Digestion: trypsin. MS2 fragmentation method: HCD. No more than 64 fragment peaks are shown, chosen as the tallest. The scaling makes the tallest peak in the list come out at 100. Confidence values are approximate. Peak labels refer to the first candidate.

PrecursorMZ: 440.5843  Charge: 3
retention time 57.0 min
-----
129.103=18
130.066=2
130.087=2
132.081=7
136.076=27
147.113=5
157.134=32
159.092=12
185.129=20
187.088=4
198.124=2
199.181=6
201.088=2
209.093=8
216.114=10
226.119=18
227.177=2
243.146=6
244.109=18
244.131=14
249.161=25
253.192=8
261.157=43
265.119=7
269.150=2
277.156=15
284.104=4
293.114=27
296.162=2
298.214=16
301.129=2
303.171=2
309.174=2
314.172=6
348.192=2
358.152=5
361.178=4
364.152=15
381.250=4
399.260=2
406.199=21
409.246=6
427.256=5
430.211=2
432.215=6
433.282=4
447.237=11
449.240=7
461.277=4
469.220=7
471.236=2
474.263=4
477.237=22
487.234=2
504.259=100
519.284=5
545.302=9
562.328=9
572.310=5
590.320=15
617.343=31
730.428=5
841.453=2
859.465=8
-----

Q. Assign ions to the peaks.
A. 147.113 y1 +K, 261.157 y2 +N, 447.237 y3 +W, 504.259 y4 +G, 617.343 y5 +I, 309.174 y5²⁺, 730.428 y6 +I, 859.465 y7 +E, 185.129 b2 +AL, 298.214 b3 +I, 461.277 b4 +Y, 590.320 b5 +E, 129.103 y1-H2O, 130.087 y1-NH3, 243.146 y2-H2O, 244.131 y2-NH3, 430.211 y3-NH3, 487.234 y4-NH3, 841.453 y7-H2O, 572.310 b5-H2O, 157.134 a2, 433.282 a4, 562.328 a5, 199.181 int. LI-CO, 216.114 int. GW-CO, 227.177 int. LI, 244.109 int. GW, 249.161 int. IY-CO, 265.119 int. YE-CO, 277.156 int. IY, 293.114 int. YE, 301.129 int. WN, 358.152 int. GWN, 406.199 int. IYE, 471.236 int. IGWN, 519.284 int. LIYE, 136.076 imm. Y, 159.092 imm. W

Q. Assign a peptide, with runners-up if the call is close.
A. ALIYEIIGWNK
Match confidence: 99%
Other possibilities: none found

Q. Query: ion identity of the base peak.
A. For m/z 504.259, the assignment is y4: the last 4 residues (GWNK), charge 1+.